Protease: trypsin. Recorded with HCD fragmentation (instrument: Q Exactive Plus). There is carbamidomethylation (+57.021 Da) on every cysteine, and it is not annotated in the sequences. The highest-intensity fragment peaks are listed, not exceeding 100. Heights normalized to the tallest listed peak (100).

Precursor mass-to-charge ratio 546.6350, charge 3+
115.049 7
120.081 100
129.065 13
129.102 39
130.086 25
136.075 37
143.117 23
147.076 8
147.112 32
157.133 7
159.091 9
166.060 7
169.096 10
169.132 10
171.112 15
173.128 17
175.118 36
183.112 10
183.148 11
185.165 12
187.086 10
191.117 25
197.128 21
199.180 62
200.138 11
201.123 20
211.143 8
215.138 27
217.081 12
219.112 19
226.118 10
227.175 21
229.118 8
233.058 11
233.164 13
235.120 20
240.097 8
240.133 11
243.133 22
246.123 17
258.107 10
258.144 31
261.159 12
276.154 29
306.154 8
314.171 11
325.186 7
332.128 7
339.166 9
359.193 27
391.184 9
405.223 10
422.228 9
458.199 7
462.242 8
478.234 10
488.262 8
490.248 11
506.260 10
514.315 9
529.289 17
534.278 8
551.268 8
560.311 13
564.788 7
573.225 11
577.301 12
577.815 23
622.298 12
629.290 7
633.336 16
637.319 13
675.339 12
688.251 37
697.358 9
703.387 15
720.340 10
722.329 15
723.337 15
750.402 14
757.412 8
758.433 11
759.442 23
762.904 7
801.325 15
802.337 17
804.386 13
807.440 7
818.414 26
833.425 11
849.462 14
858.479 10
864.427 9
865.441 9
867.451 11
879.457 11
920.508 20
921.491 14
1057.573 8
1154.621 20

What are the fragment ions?
147.11: y1
276.15: y2
391.18: y3
490.25: y4
637.32: y5
750.40: y6
849.46: y7
920.51: y8
1057.57: y9
529.29: y9 2+
1154.62: y10
577.82: y10 2+
762.90: y13 2+
227.18: b2
129.10: y1-H2O
130.09: y1-NH3
258.14: y2-H2O
187.09: y3-H2O 2+
633.34: y11-NH3 2+
697.36: y12-H2O 2+
199.18: a2
306.15: PHA internal
405.22: PHAV internal
120.08: imm. F

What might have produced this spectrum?
ILEQPHAVLFVDEK, 99%

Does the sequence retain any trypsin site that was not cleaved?
No.

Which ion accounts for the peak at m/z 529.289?
Assignment for m/z 529.289: y9 2+, i.e. the last 9 residues (HAVLFVDEK), charge 2+.